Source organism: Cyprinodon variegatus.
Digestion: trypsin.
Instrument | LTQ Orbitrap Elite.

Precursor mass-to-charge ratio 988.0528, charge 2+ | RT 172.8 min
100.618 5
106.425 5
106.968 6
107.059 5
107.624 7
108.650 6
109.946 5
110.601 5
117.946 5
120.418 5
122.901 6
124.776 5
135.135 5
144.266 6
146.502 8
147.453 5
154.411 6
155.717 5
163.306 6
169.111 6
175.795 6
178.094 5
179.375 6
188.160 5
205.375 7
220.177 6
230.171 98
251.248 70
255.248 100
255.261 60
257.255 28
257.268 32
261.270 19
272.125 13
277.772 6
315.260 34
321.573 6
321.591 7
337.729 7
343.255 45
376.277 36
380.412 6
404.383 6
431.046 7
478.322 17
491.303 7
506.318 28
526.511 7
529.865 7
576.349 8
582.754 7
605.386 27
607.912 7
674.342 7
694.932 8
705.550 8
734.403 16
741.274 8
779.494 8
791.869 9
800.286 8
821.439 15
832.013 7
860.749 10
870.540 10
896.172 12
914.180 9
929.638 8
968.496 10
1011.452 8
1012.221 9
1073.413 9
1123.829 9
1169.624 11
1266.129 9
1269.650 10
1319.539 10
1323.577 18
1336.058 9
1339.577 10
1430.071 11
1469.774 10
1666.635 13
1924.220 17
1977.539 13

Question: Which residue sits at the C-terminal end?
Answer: Lysine, K.

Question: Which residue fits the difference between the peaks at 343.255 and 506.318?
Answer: The spacing of 163.063 matches tyrosine (Y), whose residue mass is 163.063.

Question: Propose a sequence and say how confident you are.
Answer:
1) (tmt)-LYVTTSLFSGWDK(tmt) (confidence 99%)

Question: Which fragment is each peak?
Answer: {"230.171": "intact tag", "343.255": "b1", "376.277": "y1", "315.260": "a1", "506.318": "b2", "605.386": "b3", "478.322": "a2", "734.403": "y4", "821.439": "y5", "1269.650": "y9", "968.496": "y6", "1469.774": "y11", "491.303": "y2"}

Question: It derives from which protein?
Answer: Methanethiol oxidase (A0A3Q2CXJ8), residues 399 to 411.